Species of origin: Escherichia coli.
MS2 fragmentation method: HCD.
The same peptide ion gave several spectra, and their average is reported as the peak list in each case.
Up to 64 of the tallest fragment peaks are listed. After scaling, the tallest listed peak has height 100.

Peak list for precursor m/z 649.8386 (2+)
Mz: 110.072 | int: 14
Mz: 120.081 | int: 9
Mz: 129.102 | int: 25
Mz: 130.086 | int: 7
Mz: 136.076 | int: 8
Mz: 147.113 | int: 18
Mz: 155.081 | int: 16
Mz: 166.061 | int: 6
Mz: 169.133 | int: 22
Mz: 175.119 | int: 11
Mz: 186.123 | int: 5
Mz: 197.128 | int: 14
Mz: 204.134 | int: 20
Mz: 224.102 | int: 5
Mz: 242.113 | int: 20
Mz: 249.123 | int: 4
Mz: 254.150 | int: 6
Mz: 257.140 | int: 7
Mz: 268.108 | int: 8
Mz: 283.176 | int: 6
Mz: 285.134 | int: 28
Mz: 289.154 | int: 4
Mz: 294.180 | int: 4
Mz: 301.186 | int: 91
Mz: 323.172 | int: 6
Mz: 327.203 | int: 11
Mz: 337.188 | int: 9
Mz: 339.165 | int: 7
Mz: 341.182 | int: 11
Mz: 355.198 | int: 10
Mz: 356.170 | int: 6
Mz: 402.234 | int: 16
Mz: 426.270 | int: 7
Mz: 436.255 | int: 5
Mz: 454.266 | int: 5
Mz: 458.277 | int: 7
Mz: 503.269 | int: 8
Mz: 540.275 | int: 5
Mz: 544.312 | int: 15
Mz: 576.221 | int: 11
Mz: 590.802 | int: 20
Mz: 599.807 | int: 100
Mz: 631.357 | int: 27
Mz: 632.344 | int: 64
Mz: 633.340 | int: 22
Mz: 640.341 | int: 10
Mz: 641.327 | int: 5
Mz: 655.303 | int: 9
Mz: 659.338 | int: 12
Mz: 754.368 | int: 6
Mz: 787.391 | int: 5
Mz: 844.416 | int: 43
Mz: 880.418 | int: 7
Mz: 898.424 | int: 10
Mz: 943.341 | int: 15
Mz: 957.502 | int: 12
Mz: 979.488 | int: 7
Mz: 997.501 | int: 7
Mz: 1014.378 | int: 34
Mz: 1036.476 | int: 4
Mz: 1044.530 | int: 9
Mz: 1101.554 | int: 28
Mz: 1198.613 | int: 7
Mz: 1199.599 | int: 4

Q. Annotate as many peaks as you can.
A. y3 301.186 | y1-H2O 129.102 | a2 169.133 | y2 204.134 | internal-PGS 242.113 | y1 147.113 | y4 402.234 | b2 197.128 | b4 341.182 | internal-PGSI 355.198 | a5 426.270 | y1-NH3 130.086 | b9-NH3 880.418 | y3-H2O 283.176 | b4-H2O 323.172 | b3 254.150 | internal-PGS-H2O 224.102 | b5 454.266 | internal-PGSIGQ 540.275 | precursor-NH3 2+ 641.327 | b5-H2O 436.255 | y2-H2O 186.123 | y12 1199.599

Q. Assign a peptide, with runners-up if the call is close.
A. VPGSIGQNQ[Oxidation]TPGK
Assignment confidence: very strong, 99%

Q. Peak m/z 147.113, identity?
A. The peak at m/z 147.113 is the ion y1, which here means the last residue (K), charge 1+.

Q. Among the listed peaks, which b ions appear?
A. b2, b3, b4 and b5.